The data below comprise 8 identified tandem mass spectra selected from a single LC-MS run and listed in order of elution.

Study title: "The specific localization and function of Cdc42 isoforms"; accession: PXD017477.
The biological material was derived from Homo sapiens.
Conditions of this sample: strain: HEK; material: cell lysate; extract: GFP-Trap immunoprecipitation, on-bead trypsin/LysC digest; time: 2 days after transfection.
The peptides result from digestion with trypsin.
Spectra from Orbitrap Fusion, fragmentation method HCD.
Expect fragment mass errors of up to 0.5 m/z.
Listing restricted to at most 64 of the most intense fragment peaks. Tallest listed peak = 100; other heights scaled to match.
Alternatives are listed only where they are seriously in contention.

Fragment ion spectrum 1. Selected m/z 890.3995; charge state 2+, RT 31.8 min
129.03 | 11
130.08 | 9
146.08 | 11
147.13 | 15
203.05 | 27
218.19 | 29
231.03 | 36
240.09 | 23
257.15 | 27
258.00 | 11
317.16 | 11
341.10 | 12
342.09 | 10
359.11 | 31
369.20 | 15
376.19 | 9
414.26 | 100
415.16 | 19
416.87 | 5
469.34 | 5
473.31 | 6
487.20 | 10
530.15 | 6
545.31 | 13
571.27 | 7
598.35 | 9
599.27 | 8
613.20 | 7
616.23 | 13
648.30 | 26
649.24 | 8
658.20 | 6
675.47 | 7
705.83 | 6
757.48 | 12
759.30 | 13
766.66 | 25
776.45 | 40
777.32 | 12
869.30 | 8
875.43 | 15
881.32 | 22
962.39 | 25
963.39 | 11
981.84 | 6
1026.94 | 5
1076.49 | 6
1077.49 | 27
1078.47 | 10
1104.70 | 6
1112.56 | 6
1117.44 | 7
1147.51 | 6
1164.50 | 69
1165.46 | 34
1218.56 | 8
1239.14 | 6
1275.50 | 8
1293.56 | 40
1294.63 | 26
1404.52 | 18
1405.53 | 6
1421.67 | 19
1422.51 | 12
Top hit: TEQQESDSVQCMPVAK (0.90)
Fragment annotation:
129.03 | 11 = y1-H2O
130.08 | 9 = unassigned
146.08 | 11 = unassigned
147.13 | 15 = y1
203.05 | 27 = a2
218.19 | 29 = y2
231.03 | 36 = b2
240.09 | 23 = unassigned
257.15 | 27 = unassigned
258.00 | 11 = unassigned
317.16 | 11 = y3
341.10 | 12 = b3-H2O
342.09 | 10 = unassigned
359.11 | 31 = b3
369.20 | 15 = unassigned
376.19 | 9 = unassigned
414.26 | 100 = y4
415.16 | 19 = y4 isotope
416.87 | 5 = unassigned
469.34 | 5 = b4-H2O
473.31 | 6 = unassigned
487.20 | 10 = b4
530.15 | 6 = y10-H2O++
545.31 | 13 = y5
571.27 | 7 = unassigned
598.35 | 9 = b5-H2O
599.27 | 8 = unassigned
613.20 | 7 = unassigned
616.23 | 13 = b5
648.30 | 26 = y6
649.24 | 8 = y6 isotope
658.20 | 6 = unassigned
675.47 | 7 = unassigned
705.83 | 6 = unassigned
757.48 | 12 = unassigned
759.30 | 13 = y7-NH3
766.66 | 25 = unassigned
776.45 | 40 = y7
777.32 | 12 = y7 isotope
869.30 | 8 = unassigned
875.43 | 15 = y8
881.32 | 22 = precursor-H2O++
962.39 | 25 = y9
963.39 | 11 = y9 isotope
981.84 | 6 = unassigned
1026.94 | 5 = unassigned
1076.49 | 6 = unassigned
1077.49 | 27 = y10
1078.47 | 10 = y10 isotope
1104.70 | 6 = unassigned
1112.56 | 6 = unassigned
1117.44 | 7 = unassigned
1147.51 | 6 = y11-NH3
1164.50 | 69 = y11
1165.46 | 34 = y11 isotope
1218.56 | 8 = b11-NH3
1239.14 | 6 = unassigned
1275.50 | 8 = y12-H2O
1293.56 | 40 = y12
1294.63 | 26 = y12 isotope
1404.52 | 18 = y13-NH3
1405.53 | 6 = y13-NH3 isotope
1421.67 | 19 = y13
1422.51 | 12 = y13 isotope

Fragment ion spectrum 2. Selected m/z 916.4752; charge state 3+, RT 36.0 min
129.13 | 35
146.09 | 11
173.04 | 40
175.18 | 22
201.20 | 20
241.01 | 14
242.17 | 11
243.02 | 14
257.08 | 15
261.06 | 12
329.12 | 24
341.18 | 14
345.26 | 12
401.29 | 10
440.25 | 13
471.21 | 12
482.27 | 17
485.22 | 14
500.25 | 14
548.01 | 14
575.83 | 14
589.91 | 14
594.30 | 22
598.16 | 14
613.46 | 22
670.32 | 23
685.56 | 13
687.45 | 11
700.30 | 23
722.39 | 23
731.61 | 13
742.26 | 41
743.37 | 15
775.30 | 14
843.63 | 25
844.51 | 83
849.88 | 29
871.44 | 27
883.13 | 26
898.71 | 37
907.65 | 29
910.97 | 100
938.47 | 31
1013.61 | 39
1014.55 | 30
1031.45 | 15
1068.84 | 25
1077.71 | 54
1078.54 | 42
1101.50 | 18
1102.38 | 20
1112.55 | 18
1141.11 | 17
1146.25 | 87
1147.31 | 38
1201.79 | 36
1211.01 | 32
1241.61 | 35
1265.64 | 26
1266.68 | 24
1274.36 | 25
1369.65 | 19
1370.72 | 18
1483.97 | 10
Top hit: TVQQHQMVNQALKEEIKEMHGLR (0.99)
Fragment annotation:
129.13 | 35 = unassigned
146.09 | 11 = unassigned
173.04 | 40 = a2
175.18 | 22 = y1
201.20 | 20 = b2
241.01 | 14 = unassigned
242.17 | 11 = unassigned
243.02 | 14 = unassigned
257.08 | 15 = unassigned
261.06 | 12 = unassigned
329.12 | 24 = b3
341.18 | 14 = unassigned
345.26 | 12 = y3
401.29 | 10 = unassigned
440.25 | 13 = b4-NH3
471.21 | 12 = unassigned
482.27 | 17 = y4
485.22 | 14 = unassigned
500.25 | 14 = unassigned
548.01 | 14 = unassigned
575.83 | 14 = unassigned
589.91 | 14 = unassigned
594.30 | 22 = b5
598.16 | 14 = b10++
613.46 | 22 = y5
670.32 | 23 = unassigned
685.56 | 13 = y11++
687.45 | 11 = unassigned
700.30 | 23 = unassigned
722.39 | 23 = b6
731.61 | 13 = unassigned
742.26 | 41 = y6
743.37 | 15 = y6 isotope
775.30 | 14 = unassigned
843.63 | 25 = unassigned
844.51 | 83 = unassigned
849.88 | 29 = y21+++
871.44 | 27 = unassigned
883.13 | 26 = b15++ or y22+++
898.71 | 37 = y15++
907.65 | 29 = unassigned
910.97 | 100 = unassigned
938.47 | 31 = unassigned
1013.61 | 39 = y17++
1014.55 | 30 = unassigned
1031.45 | 15 = unassigned
1068.84 | 25 = unassigned
1077.71 | 54 = y18++
1078.54 | 42 = unassigned
1101.50 | 18 = unassigned
1102.38 | 20 = unassigned
1112.55 | 18 = y9
1141.11 | 17 = unassigned
1146.25 | 87 = y19++
1147.31 | 38 = unassigned
1201.79 | 36 = unassigned
1211.01 | 32 = unassigned
1241.61 | 35 = y10
1265.64 | 26 = b11
1266.68 | 24 = b11 isotope
1274.36 | 25 = y21++
1369.65 | 19 = y11
1370.72 | 18 = y11 isotope
1483.97 | 10 = unassigned

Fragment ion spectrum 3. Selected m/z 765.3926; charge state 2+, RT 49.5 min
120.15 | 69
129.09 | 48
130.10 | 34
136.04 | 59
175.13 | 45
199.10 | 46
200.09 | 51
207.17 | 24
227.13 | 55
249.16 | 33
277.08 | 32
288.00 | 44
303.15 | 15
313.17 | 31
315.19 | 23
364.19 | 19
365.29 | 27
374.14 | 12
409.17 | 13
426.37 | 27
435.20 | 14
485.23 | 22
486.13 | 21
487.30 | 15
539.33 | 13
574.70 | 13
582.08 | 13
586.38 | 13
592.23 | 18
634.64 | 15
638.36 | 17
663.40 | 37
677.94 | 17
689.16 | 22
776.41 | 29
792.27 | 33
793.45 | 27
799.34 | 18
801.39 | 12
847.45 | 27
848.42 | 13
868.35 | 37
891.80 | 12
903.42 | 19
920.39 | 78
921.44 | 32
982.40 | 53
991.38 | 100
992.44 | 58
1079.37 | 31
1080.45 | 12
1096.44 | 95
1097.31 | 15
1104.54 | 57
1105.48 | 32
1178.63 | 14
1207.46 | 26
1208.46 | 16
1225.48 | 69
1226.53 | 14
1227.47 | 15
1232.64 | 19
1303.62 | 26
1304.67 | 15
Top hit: LLAQLAQECQEQR (0.90)
Fragment annotation:
120.15 | 69 = unassigned
129.09 | 48 = unassigned
130.10 | 34 = unassigned
136.04 | 59 = unassigned
175.13 | 45 = y1
199.10 | 46 = a2
200.09 | 51 = unassigned
207.17 | 24 = unassigned
227.13 | 55 = b2
249.16 | 33 = unassigned
277.08 | 32 = unassigned
288.00 | 44 = unassigned
303.15 | 15 = y2
313.17 | 31 = unassigned
315.19 | 23 = unassigned
364.19 | 19 = unassigned
365.29 | 27 = unassigned
374.14 | 12 = unassigned
409.17 | 13 = b4-NH3
426.37 | 27 = b4
435.20 | 14 = unassigned
485.23 | 22 = unassigned
486.13 | 21 = unassigned
487.30 | 15 = unassigned
539.33 | 13 = b5
574.70 | 13 = unassigned
582.08 | 13 = unassigned
586.38 | 13 = unassigned
592.23 | 18 = unassigned
634.64 | 15 = unassigned
638.36 | 17 = unassigned
663.40 | 37 = y5
677.94 | 17 = unassigned
689.16 | 22 = unassigned
776.41 | 29 = unassigned
792.27 | 33 = y6
793.45 | 27 = unassigned
799.34 | 18 = unassigned
801.39 | 12 = unassigned
847.45 | 27 = unassigned
848.42 | 13 = unassigned
868.35 | 37 = unassigned
891.80 | 12 = unassigned
903.42 | 19 = y7-NH3
920.39 | 78 = y7
921.44 | 32 = y7 isotope
982.40 | 53 = unassigned
991.38 | 100 = y8
992.44 | 58 = y8 isotope
1079.37 | 31 = unassigned
1080.45 | 12 = unassigned
1096.44 | 95 = unassigned
1097.31 | 15 = unassigned
1104.54 | 57 = y9
1105.48 | 32 = y9 isotope
1178.63 | 14 = unassigned
1207.46 | 26 = unassigned
1208.46 | 16 = unassigned
1225.48 | 69 = unassigned
1226.53 | 14 = unassigned
1227.47 | 15 = b11
1232.64 | 19 = y10
1303.62 | 26 = y11
1304.67 | 15 = y11 isotope

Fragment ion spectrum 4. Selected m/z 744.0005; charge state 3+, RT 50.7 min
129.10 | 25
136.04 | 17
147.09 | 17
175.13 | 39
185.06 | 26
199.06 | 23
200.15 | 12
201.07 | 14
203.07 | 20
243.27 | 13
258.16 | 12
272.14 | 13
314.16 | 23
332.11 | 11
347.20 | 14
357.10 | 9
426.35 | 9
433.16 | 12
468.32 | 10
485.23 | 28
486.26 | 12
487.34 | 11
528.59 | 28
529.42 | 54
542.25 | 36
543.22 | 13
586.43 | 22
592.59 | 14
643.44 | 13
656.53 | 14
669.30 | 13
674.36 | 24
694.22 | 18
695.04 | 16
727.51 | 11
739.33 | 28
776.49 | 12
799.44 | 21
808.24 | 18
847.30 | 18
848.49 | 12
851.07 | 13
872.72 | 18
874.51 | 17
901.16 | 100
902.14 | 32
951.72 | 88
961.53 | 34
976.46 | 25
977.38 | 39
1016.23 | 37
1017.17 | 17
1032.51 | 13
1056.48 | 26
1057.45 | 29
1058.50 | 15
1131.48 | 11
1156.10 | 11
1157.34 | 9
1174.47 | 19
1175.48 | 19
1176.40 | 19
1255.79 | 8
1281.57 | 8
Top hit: [+42.0106]-MEERGDSEPTPGCSGLGPGGVR (0.90)
Fragment annotation:
129.10 | 25 = unassigned
136.04 | 17 = unassigned
147.09 | 17 = unassigned
175.13 | 39 = y1
185.06 | 26 = unassigned
199.06 | 23 = unassigned
200.15 | 12 = unassigned
201.07 | 14 = unassigned
203.07 | 20 = unassigned
243.27 | 13 = y5++
258.16 | 12 = unassigned
272.14 | 13 = unassigned
314.16 | 23 = y3-NH3
332.11 | 11 = unassigned
347.20 | 14 = unassigned
357.10 | 9 = unassigned
426.35 | 9 = unassigned
433.16 | 12 = unassigned
468.32 | 10 = unassigned
485.23 | 28 = y5
486.26 | 12 = y5 isotope
487.34 | 11 = unassigned
528.59 | 28 = unassigned
529.42 | 54 = unassigned
542.25 | 36 = y6
543.22 | 13 = y6 isotope
586.43 | 22 = unassigned
592.59 | 14 = unassigned
643.44 | 13 = y20+++
656.53 | 14 = unassigned
669.30 | 13 = unassigned
674.36 | 24 = unassigned
694.22 | 18 = unassigned
695.04 | 16 = unassigned
727.51 | 11 = unassigned
739.33 | 28 = unassigned
776.49 | 12 = unassigned
799.44 | 21 = y9
808.24 | 18 = unassigned
847.30 | 18 = b7
848.49 | 12 = b7 isotope
851.07 | 13 = unassigned
872.72 | 18 = unassigned
874.51 | 17 = unassigned
901.16 | 100 = unassigned
902.14 | 32 = unassigned
951.72 | 88 = unassigned
961.53 | 34 = unassigned
976.46 | 25 = b8
977.38 | 39 = unassigned
1016.23 | 37 = unassigned
1017.17 | 17 = unassigned
1032.51 | 13 = unassigned
1056.48 | 26 = y12
1057.45 | 29 = unassigned
1058.50 | 15 = unassigned
1131.48 | 11 = unassigned
1156.10 | 11 = unassigned
1157.34 | 9 = unassigned
1174.47 | 19 = b10
1175.48 | 19 = unassigned
1176.40 | 19 = unassigned
1255.79 | 8 = unassigned
1281.57 | 8 = unassigned

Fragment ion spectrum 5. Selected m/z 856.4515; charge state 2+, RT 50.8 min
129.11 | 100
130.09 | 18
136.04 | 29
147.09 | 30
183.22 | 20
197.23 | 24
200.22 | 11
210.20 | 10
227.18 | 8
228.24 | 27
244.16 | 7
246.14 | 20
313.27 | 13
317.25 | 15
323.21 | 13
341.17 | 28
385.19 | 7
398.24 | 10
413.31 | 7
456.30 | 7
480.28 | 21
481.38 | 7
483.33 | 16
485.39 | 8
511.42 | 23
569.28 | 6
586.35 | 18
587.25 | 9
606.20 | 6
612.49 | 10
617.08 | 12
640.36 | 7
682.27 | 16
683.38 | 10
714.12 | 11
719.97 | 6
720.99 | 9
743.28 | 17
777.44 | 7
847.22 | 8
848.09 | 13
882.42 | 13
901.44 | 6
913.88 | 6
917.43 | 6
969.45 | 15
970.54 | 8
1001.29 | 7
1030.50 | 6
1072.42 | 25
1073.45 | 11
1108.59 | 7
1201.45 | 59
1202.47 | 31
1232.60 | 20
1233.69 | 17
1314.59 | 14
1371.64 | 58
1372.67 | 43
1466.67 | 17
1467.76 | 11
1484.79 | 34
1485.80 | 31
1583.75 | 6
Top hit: KVIGIECSSISDYAVK (0.90)
Fragment annotation:
129.11 | 100 = y1-H2O
130.09 | 18 = unassigned
136.04 | 29 = imm(Y)
147.09 | 30 = y1
183.22 | 20 = unassigned
197.23 | 24 = unassigned
200.22 | 11 = a2
210.20 | 10 = b2-H2O
227.18 | 8 = unassigned
228.24 | 27 = b2
244.16 | 7 = unassigned
246.14 | 20 = y2
313.27 | 13 = a3
317.25 | 15 = y3
323.21 | 13 = b3-H2O
341.17 | 28 = b3
385.19 | 7 = unassigned
398.24 | 10 = b4
413.31 | 7 = unassigned
456.30 | 7 = unassigned
480.28 | 21 = y4
481.38 | 7 = y4 isotope
483.33 | 16 = a5
485.39 | 8 = y9++
511.42 | 23 = b5
569.28 | 6 = unassigned
586.35 | 18 = unassigned
587.25 | 9 = unassigned
606.20 | 6 = unassigned
612.49 | 10 = unassigned
617.08 | 12 = b12++
640.36 | 7 = b6
682.27 | 16 = y6
683.38 | 10 = unassigned
714.12 | 11 = unassigned
719.97 | 6 = unassigned
720.99 | 9 = unassigned
743.28 | 17 = b7 or y14++
777.44 | 7 = y7-H2O
847.22 | 8 = unassigned
848.09 | 13 = unassigned
882.42 | 13 = y8
901.44 | 6 = unassigned
913.88 | 6 = unassigned
917.43 | 6 = b9
969.45 | 15 = y9
970.54 | 8 = y9 isotope
1001.29 | 7 = unassigned
1030.50 | 6 = b10
1072.42 | 25 = y10
1073.45 | 11 = y10 isotope
1108.59 | 7 = unassigned
1201.45 | 59 = y11
1202.47 | 31 = y11 isotope
1232.60 | 20 = b12
1233.69 | 17 = b12 isotope
1314.59 | 14 = y12
1371.64 | 58 = y13
1372.67 | 43 = y13 isotope
1466.67 | 17 = b14
1467.76 | 11 = b14 isotope
1484.79 | 34 = y14
1485.80 | 31 = y14 isotope
1583.75 | 6 = y15

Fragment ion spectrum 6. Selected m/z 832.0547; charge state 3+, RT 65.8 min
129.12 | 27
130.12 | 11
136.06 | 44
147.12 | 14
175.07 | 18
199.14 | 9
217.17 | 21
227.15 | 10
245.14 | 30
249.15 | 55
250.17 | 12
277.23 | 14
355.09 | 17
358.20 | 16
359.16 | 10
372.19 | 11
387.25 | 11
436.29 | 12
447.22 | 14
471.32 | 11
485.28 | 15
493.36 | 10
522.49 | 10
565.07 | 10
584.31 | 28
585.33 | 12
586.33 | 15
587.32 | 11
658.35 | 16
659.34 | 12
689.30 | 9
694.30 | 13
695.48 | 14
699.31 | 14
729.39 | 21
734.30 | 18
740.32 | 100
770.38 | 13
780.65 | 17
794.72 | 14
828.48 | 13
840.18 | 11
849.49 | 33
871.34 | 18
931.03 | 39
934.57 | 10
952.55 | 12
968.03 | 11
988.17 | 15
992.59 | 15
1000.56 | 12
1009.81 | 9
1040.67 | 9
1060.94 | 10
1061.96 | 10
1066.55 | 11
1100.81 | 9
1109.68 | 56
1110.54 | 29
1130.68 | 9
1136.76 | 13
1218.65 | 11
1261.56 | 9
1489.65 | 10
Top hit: LYPFIYHAVESCAETADHSGQR (0.90)
Fragment annotation:
129.12 | 27 = unassigned
130.12 | 11 = unassigned
136.06 | 44 = imm(Y)
147.12 | 14 = unassigned
175.07 | 18 = y1
199.14 | 9 = unassigned
217.17 | 21 = unassigned
227.15 | 10 = unassigned
245.14 | 30 = unassigned
249.15 | 55 = a2
250.17 | 12 = unassigned
277.23 | 14 = b2
355.09 | 17 = unassigned
358.20 | 16 = unassigned
359.16 | 10 = unassigned
372.19 | 11 = unassigned
387.25 | 11 = unassigned
436.29 | 12 = y8++
447.22 | 14 = y4
471.32 | 11 = unassigned
485.28 | 15 = unassigned
493.36 | 10 = unassigned
522.49 | 10 = unassigned
565.07 | 10 = unassigned
584.31 | 28 = y5
585.33 | 12 = y5 isotope
586.33 | 15 = unassigned
587.32 | 11 = unassigned
658.35 | 16 = unassigned
659.34 | 12 = unassigned
689.30 | 9 = unassigned
694.30 | 13 = unassigned
695.48 | 14 = unassigned
699.31 | 14 = y6
729.39 | 21 = unassigned
734.30 | 18 = unassigned
740.32 | 100 = y20+++
770.38 | 13 = y7
780.65 | 17 = unassigned
794.72 | 14 = y21+++
828.48 | 13 = unassigned
840.18 | 11 = unassigned
849.49 | 33 = y16++
871.34 | 18 = y8
931.03 | 39 = y17++
934.57 | 10 = b7
952.55 | 12 = unassigned
968.03 | 11 = unassigned
988.17 | 15 = unassigned
992.59 | 15 = unassigned
1000.56 | 12 = y9
1009.81 | 9 = unassigned
1040.67 | 9 = unassigned
1060.94 | 10 = y19++
1061.96 | 10 = unassigned
1066.55 | 11 = unassigned
1100.81 | 9 = unassigned
1109.68 | 56 = y20++
1110.54 | 29 = unassigned
1130.68 | 9 = unassigned
1136.76 | 13 = unassigned
1218.65 | 11 = unassigned
1261.56 | 9 = y12
1489.65 | 10 = y14

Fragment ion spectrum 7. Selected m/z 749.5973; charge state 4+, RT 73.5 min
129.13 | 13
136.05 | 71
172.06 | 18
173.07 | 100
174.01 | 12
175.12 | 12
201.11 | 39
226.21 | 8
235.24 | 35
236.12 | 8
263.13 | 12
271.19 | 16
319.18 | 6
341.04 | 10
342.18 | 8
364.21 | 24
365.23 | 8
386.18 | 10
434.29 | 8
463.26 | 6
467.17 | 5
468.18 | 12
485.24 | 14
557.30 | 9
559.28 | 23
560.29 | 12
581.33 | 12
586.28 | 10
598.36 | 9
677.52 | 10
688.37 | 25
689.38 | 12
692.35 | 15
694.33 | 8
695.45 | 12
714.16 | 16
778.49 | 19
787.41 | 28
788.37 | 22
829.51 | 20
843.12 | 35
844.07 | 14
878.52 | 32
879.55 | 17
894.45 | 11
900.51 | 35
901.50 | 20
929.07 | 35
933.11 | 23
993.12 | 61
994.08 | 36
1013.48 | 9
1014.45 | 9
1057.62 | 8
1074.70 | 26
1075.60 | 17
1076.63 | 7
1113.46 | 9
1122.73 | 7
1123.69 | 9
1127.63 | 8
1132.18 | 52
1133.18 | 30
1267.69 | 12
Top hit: SIYVGNVDYGATAEELEAHFHGCGSVNR (0.90)
Fragment annotation:
129.13 | 13 = unassigned
136.05 | 71 = imm(Y)
172.06 | 18 = unassigned
173.07 | 100 = a2
174.01 | 12 = unassigned
175.12 | 12 = unassigned
201.11 | 39 = b2
226.21 | 8 = unassigned
235.24 | 35 = unassigned
236.12 | 8 = unassigned
263.13 | 12 = unassigned
271.19 | 16 = y2-H2O
319.18 | 6 = unassigned
341.04 | 10 = unassigned
342.18 | 8 = unassigned
364.21 | 24 = b3
365.23 | 8 = b3 isotope
386.18 | 10 = unassigned
434.29 | 8 = unassigned
463.26 | 6 = b4
467.17 | 5 = unassigned
468.18 | 12 = unassigned
485.24 | 14 = unassigned
557.30 | 9 = y10++
559.28 | 23 = unassigned
560.29 | 12 = unassigned
581.33 | 12 = unassigned
586.28 | 10 = y16+++
598.36 | 9 = unassigned
677.52 | 10 = unassigned
688.37 | 25 = unassigned
689.38 | 12 = unassigned
692.35 | 15 = y7
694.33 | 8 = unassigned
695.45 | 12 = unassigned
714.16 | 16 = unassigned
778.49 | 19 = y14++
787.41 | 28 = unassigned
788.37 | 22 = unassigned
829.51 | 20 = y8
843.12 | 35 = y15++
844.07 | 14 = unassigned
878.52 | 32 = y16++
879.55 | 17 = unassigned
894.45 | 11 = unassigned
900.51 | 35 = unassigned
901.50 | 20 = unassigned
929.07 | 35 = y17++
933.11 | 23 = unassigned
993.12 | 61 = y19++
994.08 | 36 = unassigned
1013.48 | 9 = unassigned
1014.45 | 9 = unassigned
1057.62 | 8 = unassigned
1074.70 | 26 = y20++
1075.60 | 17 = unassigned
1076.63 | 7 = unassigned
1113.46 | 9 = y10
1122.73 | 7 = unassigned
1123.69 | 9 = unassigned
1127.63 | 8 = unassigned
1132.18 | 52 = y21++
1133.18 | 30 = unassigned
1267.69 | 12 = unassigned

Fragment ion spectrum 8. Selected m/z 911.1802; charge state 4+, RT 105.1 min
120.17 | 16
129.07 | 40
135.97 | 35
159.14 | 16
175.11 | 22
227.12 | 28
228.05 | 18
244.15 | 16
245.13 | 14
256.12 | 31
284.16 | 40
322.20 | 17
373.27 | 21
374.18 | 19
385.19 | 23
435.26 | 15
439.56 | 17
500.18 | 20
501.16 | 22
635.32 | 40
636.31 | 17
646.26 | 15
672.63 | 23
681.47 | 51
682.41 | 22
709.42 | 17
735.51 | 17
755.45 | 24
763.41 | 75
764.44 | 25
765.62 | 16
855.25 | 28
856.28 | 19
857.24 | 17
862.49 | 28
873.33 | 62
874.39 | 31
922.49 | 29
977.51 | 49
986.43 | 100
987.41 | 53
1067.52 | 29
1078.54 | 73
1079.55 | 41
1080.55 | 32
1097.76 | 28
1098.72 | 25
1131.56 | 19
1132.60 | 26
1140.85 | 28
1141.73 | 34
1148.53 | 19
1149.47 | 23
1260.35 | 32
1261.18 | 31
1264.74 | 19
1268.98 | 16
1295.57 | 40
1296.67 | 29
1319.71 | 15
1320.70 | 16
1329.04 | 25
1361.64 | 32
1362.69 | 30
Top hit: QVHCEEFIPEFEKQYPEFPWTDVQAEIFR (0.90)
Fragment annotation:
120.17 | 16 = imm(F)
129.07 | 40 = unassigned
135.97 | 35 = imm(Y)
159.14 | 16 = imm(W)
175.11 | 22 = y1
227.12 | 28 = unassigned
228.05 | 18 = unassigned
244.15 | 16 = unassigned
245.13 | 14 = unassigned
256.12 | 31 = unassigned
284.16 | 40 = unassigned
322.20 | 17 = y2
373.27 | 21 = unassigned
374.18 | 19 = unassigned
385.19 | 23 = unassigned
435.26 | 15 = y3
439.56 | 17 = unassigned
500.18 | 20 = unassigned
501.16 | 22 = unassigned
635.32 | 40 = y5
636.31 | 17 = y5 isotope
646.26 | 15 = unassigned
672.63 | 23 = unassigned
681.47 | 51 = y11++
682.41 | 22 = unassigned
709.42 | 17 = unassigned
735.51 | 17 = unassigned
755.45 | 24 = unassigned
763.41 | 75 = y6
764.44 | 25 = y6 isotope
765.62 | 16 = unassigned
855.25 | 28 = unassigned
856.28 | 19 = unassigned
857.24 | 17 = unassigned
862.49 | 28 = y7
873.33 | 62 = b7
874.39 | 31 = b7 isotope
922.49 | 29 = unassigned
977.51 | 49 = y8
986.43 | 100 = b8
987.41 | 53 = b8 isotope
1067.52 | 29 = b17++
1078.54 | 73 = y9
1079.55 | 41 = y9 isotope
1080.55 | 32 = unassigned
1097.76 | 28 = unassigned
1098.72 | 25 = unassigned
1131.56 | 19 = unassigned
1132.60 | 26 = unassigned
1140.85 | 28 = unassigned
1141.73 | 34 = unassigned
1148.53 | 19 = unassigned
1149.47 | 23 = unassigned
1260.35 | 32 = unassigned
1261.18 | 31 = unassigned
1264.74 | 19 = y10
1268.98 | 16 = unassigned
1295.57 | 40 = unassigned
1296.67 | 29 = unassigned
1319.71 | 15 = y21-H2O++
1320.70 | 16 = unassigned
1329.04 | 25 = y21++
1361.64 | 32 = y11
1362.69 | 30 = y11 isotope